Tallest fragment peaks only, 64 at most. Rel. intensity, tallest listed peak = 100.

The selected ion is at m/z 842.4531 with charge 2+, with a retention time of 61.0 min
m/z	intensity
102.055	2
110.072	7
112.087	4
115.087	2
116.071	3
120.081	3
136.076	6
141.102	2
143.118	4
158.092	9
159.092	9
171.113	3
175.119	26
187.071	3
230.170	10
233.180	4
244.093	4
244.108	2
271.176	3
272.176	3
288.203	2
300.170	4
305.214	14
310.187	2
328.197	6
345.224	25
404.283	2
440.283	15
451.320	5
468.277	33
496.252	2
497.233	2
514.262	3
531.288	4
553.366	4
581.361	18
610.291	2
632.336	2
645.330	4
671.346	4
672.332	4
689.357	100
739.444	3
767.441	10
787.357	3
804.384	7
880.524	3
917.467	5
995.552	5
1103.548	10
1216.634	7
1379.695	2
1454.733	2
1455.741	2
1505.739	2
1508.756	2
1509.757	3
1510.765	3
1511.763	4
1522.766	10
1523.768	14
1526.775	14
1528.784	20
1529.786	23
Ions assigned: 102.055 is Imm-E, 112.087 is Imm-R-NH3, 136.076 is Imm-Y, 143.118 is int GL-CO, 158.092 is y1-NH3, 159.092 is Imm-W, 171.113 is int GL, 175.119 is y1, 187.071 is int GE, 244.093 is int GEG, 271.176 is y2-NH3, 272.176 is int IW-CO, 288.203 is y2, 300.170 is int IW, 305.214 is tag ion, 328.197 is y3-NH3, 345.224 is y3, 440.283 is a1, 468.277 is b1, 514.262 is y5-NH3, 531.288 is y5, 553.366 is a2, 581.361 is b2, 632.336 is y6, 671.346 is y7-H2O, 672.332 is y7-NH3, 689.357 is y7, 739.444 is a3, 767.441 is b3, 787.357 is y8-NH3, 804.384 is y8, 880.524 is b4, 917.467 is y9, 995.552 is b5, 1103.548 is y10, 1216.634 is y11
Possible identities:
- (tmtpro)-YIWIDGTGEGLR (confidence 0.99)
Molecular formula: C71[13C]7H119N17[15N]2O22
Calculated monoisotopic mass: 1682.8953 Da
Share of listed intensity explained: 70%
Cleavages seen: 10 of 11
Source protein: Glutamine synthetase (GLUL, P15104)
Protein positions: 30-41
Protein's organism: Homo sapiens
Precursor neutral mass: 1682.892 Da

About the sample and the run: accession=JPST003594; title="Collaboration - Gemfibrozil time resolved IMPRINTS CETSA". The biological material was derived from Homo sapiens. Proteins were digested with trypsin. Mass spectrometer: Q Exactive. Fragmentation method: HCD.